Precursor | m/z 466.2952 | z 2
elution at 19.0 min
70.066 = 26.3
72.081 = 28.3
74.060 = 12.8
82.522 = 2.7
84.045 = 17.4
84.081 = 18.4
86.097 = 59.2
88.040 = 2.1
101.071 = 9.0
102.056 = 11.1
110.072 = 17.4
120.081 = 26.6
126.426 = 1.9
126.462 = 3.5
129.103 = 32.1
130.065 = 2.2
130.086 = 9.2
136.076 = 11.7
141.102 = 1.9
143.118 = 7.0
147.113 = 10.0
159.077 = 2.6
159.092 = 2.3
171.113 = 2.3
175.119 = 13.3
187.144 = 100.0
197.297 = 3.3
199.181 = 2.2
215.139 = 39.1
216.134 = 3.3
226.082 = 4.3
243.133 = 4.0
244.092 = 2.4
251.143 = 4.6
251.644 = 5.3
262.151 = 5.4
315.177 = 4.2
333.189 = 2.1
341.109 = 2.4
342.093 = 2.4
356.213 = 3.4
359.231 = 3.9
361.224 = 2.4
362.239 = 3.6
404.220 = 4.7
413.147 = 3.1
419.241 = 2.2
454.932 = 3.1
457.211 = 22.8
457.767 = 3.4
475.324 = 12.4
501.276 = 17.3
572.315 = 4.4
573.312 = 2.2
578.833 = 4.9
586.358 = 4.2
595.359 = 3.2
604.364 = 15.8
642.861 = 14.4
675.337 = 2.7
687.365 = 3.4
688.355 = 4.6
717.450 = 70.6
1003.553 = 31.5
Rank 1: TLLELSKK, probability 0.99
Mass error: +0.9 ppm | Share of listed intensity explained: 56% | Backbone bonds with an ion: 5 of 7 | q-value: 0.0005 | Species: Sordaria macrospora | Neutral mass: 930.576 Da | Order taken from the database: T1-L2, S6-K7
Annotated peaks:
ion	m/z
y1	147.11
y3	362.24
y4	475.32
y5	604.36
y6	717.45
y6²⁺	359.23
b2	215.14
y1-H2O	129.10
y1-NH3	130.09
y5-H2O	586.36
a1	74.06
a2	187.14
internal SK	216.13
internal LE	243.13
imm(E-H2O)	84.05
imm(K-NH3)	84.08
imm(L/I)	86.10
imm(E)	102.06

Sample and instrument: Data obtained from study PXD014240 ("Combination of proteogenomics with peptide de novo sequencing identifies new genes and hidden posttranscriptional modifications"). This sample is of Sordaria macrospora origin. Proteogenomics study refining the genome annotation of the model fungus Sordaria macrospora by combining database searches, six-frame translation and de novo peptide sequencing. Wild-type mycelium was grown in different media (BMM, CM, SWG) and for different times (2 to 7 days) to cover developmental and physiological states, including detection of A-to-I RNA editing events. The sample: strain: R19027 (wild type); genotype: wild type; genome: PRJNA391581; material: mycelium; time: 7 days; medium: BMM liquid medium; method: trypsin digestion, pH 8. The peptides result from digestion with trypsin.